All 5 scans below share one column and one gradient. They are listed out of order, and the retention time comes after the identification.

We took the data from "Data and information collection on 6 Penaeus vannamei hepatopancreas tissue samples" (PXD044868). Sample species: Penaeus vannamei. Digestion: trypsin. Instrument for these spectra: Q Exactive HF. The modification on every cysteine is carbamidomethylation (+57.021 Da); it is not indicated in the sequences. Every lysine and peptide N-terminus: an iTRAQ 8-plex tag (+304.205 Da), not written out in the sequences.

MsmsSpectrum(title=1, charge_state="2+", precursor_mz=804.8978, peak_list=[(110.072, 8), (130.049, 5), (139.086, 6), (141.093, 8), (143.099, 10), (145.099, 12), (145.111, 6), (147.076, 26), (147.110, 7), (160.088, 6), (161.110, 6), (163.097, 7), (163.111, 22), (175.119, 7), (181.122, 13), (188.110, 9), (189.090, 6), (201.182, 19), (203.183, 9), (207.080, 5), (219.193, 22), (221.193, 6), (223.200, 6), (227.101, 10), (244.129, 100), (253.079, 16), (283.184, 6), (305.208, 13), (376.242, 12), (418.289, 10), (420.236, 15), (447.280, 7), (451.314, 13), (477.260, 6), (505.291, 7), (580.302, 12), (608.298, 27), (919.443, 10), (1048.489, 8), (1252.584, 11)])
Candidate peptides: {"DGMPVDEFGLPQ": "99%"}
What each peak is: [(130.049, "y1-NH3"), (147.076, "y1"), (227.101, "y2-NH3"), (244.129, "y2"), (420.236, "b1"), (477.260, "b2"), (580.302, "a3"), (608.298, "b3"), (919.443, "b6"), (1048.489, "b7"), (1252.584, "b9")]
RT: 50.2 min

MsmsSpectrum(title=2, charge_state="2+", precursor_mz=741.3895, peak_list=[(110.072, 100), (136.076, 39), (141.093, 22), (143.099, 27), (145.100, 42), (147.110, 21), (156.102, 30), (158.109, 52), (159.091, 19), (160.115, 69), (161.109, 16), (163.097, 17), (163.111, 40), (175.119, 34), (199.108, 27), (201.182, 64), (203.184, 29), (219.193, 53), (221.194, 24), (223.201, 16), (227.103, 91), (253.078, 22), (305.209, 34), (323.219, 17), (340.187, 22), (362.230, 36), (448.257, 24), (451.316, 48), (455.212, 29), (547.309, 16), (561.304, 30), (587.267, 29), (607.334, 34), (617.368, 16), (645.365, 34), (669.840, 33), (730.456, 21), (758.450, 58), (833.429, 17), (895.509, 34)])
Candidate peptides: {"GPWIHPEIDN": "98%"}
What each peak is: [(110.072, "immonium H"), (159.091, "immonium W"), (340.187, "int. PEI"), (362.230, "b1"), (448.257, "b5++"), (455.212, "int. PEID"), (561.304, "b7++"), (587.267, "y5"), (617.368, "a3"), (645.365, "b3"), (730.456, "a4"), (758.450, "b4"), (895.509, "b5")]
RT: 39.1 min

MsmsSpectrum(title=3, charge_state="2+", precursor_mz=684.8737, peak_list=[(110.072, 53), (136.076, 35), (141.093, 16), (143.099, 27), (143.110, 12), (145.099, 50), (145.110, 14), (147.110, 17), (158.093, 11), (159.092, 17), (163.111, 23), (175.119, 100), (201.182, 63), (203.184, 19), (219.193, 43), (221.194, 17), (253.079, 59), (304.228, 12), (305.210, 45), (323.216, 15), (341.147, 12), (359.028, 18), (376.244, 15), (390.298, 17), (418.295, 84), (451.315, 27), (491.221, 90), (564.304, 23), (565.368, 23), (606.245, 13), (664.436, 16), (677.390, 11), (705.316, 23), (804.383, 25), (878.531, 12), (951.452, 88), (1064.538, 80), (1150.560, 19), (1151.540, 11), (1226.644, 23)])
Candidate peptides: {"IFVVDSNDR": "99%"}
What each peak is: [(158.093, "y1-NH3"), (175.119, "y1"), (390.298, "a1"), (418.295, "b1"), (491.221, "y4"), (565.368, "b2"), (606.245, "y5"), (664.436, "b3"), (705.316, "y6"), (804.383, "y7"), (878.531, "b5"), (951.452, "y8")]
RT: 41.3 min

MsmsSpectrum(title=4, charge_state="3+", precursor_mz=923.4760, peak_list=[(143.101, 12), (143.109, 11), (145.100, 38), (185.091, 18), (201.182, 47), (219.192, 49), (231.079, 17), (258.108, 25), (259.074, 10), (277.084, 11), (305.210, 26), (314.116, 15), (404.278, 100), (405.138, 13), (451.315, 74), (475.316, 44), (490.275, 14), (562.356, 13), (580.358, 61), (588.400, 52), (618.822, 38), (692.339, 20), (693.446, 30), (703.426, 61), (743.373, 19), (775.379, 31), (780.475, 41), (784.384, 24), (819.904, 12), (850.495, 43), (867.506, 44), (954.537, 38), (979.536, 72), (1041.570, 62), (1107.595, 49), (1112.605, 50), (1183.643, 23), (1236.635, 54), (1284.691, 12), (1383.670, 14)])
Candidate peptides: {"VALDFEQEM(+15.99)TTAASSSSLEK": "99%"}
What each peak is: [(258.108, "int. EQ"), (259.074, "int. EM(+15.99)-H2O"), (277.084, "int. EM(+15.99)"), (305.210, "tag ion"), (404.278, "b1"), (451.315, "y1"), (475.316, "b2"), (580.358, "y2"), (588.400, "b3"), (693.446, "y3"), (703.426, "b4"), (780.475, "y4"), (850.495, "b5"), (867.506, "y5"), (954.537, "y6"), (979.536, "b6"), (1041.570, "y7"), (1107.595, "b7"), (1112.605, "y8"), (1183.643, "y9"), (1236.635, "b8"), (1284.691, "y10"), (1383.670, "b9")]
RT: 43.6 min

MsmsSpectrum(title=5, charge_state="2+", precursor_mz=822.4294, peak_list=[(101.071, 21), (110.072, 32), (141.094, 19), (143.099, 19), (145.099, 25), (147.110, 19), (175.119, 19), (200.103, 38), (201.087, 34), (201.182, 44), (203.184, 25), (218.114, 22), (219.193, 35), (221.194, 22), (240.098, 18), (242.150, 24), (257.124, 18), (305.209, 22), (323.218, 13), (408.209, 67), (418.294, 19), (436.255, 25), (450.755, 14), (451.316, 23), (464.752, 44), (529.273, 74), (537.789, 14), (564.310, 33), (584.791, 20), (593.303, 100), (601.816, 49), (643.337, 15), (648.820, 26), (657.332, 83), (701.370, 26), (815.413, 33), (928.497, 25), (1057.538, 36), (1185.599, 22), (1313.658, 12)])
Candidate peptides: {"MQHNLEQQIQA": "99%"}
What each peak is: [(101.071, "immonium Q"), (110.072, "immonium H"), (200.103, "y2-H2O"), (201.087, "y2-NH3"), (218.114, "y2"), (242.150, "int. QI"), (257.124, "int. QQ"), (436.255, "b1"), (464.752, "b5++"), (529.273, "b6++"), (564.310, "b2"), (584.791, "b7-NH3++"), (593.303, "b7++"), (648.820, "b8-NH3++"), (657.332, "b8++"), (701.370, "b3"), (815.413, "b4"), (928.497, "b5"), (1057.538, "b6"), (1185.599, "b7"), (1313.658, "b8")]
RT: 32.5 min